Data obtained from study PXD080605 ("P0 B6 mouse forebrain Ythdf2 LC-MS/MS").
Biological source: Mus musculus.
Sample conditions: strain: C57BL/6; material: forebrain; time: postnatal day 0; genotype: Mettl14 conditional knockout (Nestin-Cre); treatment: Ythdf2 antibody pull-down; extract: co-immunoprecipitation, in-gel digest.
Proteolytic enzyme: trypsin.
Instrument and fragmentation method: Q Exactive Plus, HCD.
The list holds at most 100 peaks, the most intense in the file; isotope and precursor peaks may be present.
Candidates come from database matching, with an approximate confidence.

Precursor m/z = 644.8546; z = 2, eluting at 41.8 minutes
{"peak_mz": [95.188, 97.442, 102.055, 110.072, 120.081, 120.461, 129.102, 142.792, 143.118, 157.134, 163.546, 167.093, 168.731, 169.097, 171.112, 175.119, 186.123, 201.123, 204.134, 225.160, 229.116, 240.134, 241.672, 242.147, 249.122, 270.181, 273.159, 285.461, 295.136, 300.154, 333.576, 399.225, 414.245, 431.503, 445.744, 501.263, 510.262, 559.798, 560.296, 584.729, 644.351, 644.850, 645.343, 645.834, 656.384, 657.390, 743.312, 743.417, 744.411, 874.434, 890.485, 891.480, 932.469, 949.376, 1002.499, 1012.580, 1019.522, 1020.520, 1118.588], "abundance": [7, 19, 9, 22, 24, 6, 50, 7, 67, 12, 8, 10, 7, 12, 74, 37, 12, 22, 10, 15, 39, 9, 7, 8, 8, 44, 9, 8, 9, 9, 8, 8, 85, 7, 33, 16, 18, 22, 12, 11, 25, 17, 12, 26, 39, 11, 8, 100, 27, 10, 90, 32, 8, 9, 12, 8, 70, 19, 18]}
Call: GIVEFSGK(+57.02)PAAR [75%]
Fragment matches:
mz,ion
175.119,y1
414.245,y4
656.384,y6
743.417,y7
890.485,y8
445.744,y8^2+
1019.522,y9
510.262,y9^2+
1118.588,y10
559.798,y10^2+
171.112,b2
270.181,b3
399.225,b4
1002.499,y9-NH3
501.263,y9-H2O^2+
143.118,a2
644.850,parent^2+
169.097,int(PA)
201.123,int(VE-CO)
229.116,int(VE)
240.134,int(PAA)
102.055,immonium E
120.081,immonium F
560.296,y10^2+ M+1
657.390,y6 M+1
1020.520,y9 M+1